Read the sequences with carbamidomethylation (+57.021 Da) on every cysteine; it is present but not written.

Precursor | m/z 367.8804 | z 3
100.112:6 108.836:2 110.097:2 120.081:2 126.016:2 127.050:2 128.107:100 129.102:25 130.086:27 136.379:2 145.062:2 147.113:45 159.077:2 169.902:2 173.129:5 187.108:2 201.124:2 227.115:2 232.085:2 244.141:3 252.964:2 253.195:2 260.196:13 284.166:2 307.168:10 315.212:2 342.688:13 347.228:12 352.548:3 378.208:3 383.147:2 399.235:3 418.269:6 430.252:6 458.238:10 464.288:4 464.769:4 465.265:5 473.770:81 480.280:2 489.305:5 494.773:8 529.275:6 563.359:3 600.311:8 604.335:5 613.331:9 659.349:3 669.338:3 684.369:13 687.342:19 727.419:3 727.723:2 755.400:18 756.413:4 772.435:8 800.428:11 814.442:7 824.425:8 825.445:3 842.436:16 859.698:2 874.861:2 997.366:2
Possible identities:
1. (ac)-ISRVDAASLK (99%)
Molecular formula: C47H84N14O16; Monoisotopic mass: 1100.6190 Da; Mass error: +0.4 ppm; Matched intensity: 76%; Bond coverage: 9 of 9; Protein: Decorin (DCN, P07585); Position in protein: 233-242; Taxon: Homo sapiens; Precursor neutral mass: 1100.619 Da; Order taken from the database: none
Ion assignments: 128.107: a(1) | 129.102: y(1)-H2O | 130.086: y(1)-NH3 | 147.113: y(1) | 159.077: AS internal | 201.124: y(4)-NH3^2 | 244.141: SR internal | 260.196: y(2) | 307.168: b(5)^2 | 342.688: b(6)^2 | 347.228: y(3) | 378.208: b(7)^2 | 399.235: b(3) | 418.269: y(4) | 430.252: y(8)^2 | 458.238: SRVD internal | 464.769: y(9)-H2O^2 | 473.770: y(9)^2 | 489.305: y(5) | 604.335: y(6) | 613.331: b(5) | 684.369: b(6) | 755.400: b(7) | 814.442: a(8) | 824.425: b(8)-H2O | 842.436: b(8)

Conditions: Sample species: Homo sapiens. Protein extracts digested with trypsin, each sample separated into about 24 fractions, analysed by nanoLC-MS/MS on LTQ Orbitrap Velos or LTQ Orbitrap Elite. Proteolysis: trypsin. How were the ions fragmented? By HCD.